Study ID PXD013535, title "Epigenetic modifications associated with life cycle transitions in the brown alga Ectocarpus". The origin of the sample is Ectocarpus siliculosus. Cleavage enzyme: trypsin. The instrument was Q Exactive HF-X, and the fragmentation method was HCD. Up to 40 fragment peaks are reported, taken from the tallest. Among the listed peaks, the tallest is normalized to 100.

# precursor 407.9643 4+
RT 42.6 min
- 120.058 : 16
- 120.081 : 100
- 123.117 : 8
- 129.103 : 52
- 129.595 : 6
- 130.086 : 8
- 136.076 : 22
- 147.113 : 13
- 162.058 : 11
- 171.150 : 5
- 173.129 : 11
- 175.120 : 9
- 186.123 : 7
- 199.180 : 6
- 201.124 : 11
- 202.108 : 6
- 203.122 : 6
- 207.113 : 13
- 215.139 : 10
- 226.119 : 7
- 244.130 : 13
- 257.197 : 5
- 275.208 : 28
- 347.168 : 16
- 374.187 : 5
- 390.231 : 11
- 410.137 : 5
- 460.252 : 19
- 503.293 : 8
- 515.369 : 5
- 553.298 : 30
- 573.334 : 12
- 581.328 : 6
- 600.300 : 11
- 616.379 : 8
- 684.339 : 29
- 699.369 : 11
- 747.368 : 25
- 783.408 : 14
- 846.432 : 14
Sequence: FGKVEDAVVMYDKK
Confidence: very strong
Modified residues: none
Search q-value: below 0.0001
Residues the ladder does not order: F1-A7
Peak assignments:
- 120.058 : 16 ?
- 120.081 : 100 imm F
- 123.117 : 8 ?
- 129.103 : 52 y1-H2O
- 129.595 : 6 y2-NH3(2+)
- 130.086 : 8 y1-NH3
- 136.076 : 22 imm Y
- 147.113 : 13 y1
- 162.058 : 11 ?
- 171.150 : 5 ?
- 173.129 : 11 ?
- 175.120 : 9 ?
- 186.123 : 7 int GK
- 199.180 : 6 ?
- 201.124 : 11 ?
- 202.108 : 6 ?
- 203.122 : 6 ?
- 207.113 : 13 ?
- 215.139 : 10 ?
- 226.119 : 7 ?
- 244.130 : 13 int DK
- 257.197 : 5 y2-H2O
- 275.208 : 28 y2
- 347.168 : 16 ?
- 374.187 : 5 b7(2+)
- 390.231 : 11 y3
- 410.137 : 5 int MYD
- 460.252 : 19 ?
- 503.293 : 8 ?
- 515.369 : 5 ?
- 553.298 : 30 y4
- 573.334 : 12 ?
- 581.328 : 6 ?
- 600.300 : 11 ?
- 616.379 : 8 ?
- 684.339 : 29 y5
- 699.369 : 11 ?
- 747.368 : 25 b7
- 783.408 : 14 y6
- 846.432 : 14 b8